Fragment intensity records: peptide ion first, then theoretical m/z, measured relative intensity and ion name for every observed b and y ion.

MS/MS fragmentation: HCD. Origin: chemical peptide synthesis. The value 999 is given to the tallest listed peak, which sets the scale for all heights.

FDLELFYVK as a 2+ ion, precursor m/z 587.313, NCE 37
147.113, 994 [y1]; 246.181, 812 [y2]; 263.103, 999 [b2]; 376.187, 223 [b3]; 409.245, 842 [y3]; 505.229, 302 [b4]; 556.313, 455 [y4]; 618.313, 313 [b5]
669.397, 544 [y5]; 798.440, 477 [y6]; 911.524, 376 [y7]; 1026.551, 271 [y8]

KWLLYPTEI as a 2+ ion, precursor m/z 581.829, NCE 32
132.102, 750 [y1]; 261.145, 160 [y2]; 362.192, 136 [y3]; 428.266, 142 [b3]; 459.245, 611 [y4]; 541.350, 405 [b4]; 622.308, 268 [y5]; 704.413, 999 [b5]
902.513, 200 [b7]

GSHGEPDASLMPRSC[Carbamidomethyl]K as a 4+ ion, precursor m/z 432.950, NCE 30
145.061, 27 [b2]; 147.113, 131 [y1]; 282.120, 111 [b3]; 283.122, 195 [b6(2+)]; 324.168, 290 [y5(2+)]; 339.141, 98 [b4]; 340.635, 90 [b7(2+)]; 376.154, 38 [b8(2+)]
389.689, 355 [y6(2+)]; 421.206, 100 [y11(3+)]; 446.231, 282 [y7(2+)]; 468.184, 479 [b5]; 489.747, 445 [y8(2+)]; 525.265, 238 [y9(2+)]; 582.779, 121 [y10(2+)]; 631.305, 49 [y11(2+)]
647.329, 999 [y5]; 680.263, 161 [b7]; 778.370, 333 [y6]; 891.454, 69 [y7]; 978.486, 46 [y8]

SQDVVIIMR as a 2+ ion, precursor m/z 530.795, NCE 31
175.119, 107 [y1]; 216.098, 342 [b2]; 306.159, 61 [y2]; 331.125, 365 [b3]; 419.243, 153 [y3]; 430.193, 76 [b4]; 529.262, 14 [b5]; 532.328, 338 [y4]
631.396, 596 [y5]; 642.346, 10 [b6]; 730.464, 265 [y6]; 845.491, 999 [y7]

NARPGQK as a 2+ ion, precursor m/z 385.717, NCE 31
147.113, 761 [y1]; 186.087, 200 [b2]; 248.635, 21 [b5(2+)]; 275.171, 60 [y2]; 293.177, 83 [y5(2+)]; 312.664, 32 [b6(2+)]; 328.696, 276 [y6(2+)]; 332.193, 83 [y3]
342.188, 871 [b3]; 429.246, 654 [y4]; 439.241, 95 [b4]; 496.263, 545 [b5]; 585.347, 484 [y5]; 624.321, 999 [b6]; 656.384, 500 [y6]